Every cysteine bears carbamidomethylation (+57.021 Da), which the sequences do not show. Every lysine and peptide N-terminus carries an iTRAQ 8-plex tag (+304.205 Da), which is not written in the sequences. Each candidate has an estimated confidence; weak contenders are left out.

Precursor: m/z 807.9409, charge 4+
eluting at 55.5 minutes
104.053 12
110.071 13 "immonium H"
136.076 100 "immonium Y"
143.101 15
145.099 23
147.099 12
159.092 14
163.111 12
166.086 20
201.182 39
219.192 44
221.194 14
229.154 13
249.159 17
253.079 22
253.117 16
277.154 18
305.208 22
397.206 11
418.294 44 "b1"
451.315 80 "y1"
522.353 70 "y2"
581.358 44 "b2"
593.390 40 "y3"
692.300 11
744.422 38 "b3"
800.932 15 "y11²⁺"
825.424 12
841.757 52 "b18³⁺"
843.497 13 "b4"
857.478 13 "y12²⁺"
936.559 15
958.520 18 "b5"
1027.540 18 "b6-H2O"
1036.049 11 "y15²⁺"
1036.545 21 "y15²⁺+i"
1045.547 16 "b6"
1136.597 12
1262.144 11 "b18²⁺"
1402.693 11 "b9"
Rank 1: LYYVDSIEDILHREELDDLAAK
Conf.: almost certain, 99%
Elemental formula: C131[13C]14H230N34[15N]2O46; Precursor mass error: +5.2 ppm; Intensity explained: 63%; Bond coverage: 14 of 21; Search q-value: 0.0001; From protein: FAD-binding FR-type domain-containing protein (C7M84_012428, A0A423SYR7); Protein's organism: Penaeus vannamei; Precursor neutral mass: 3227.734 Da

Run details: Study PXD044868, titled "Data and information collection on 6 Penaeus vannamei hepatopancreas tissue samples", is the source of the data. The sample originates from Penaeus vannamei. Proteins were digested with trypsin. These spectra were measured on Q Exactive HF.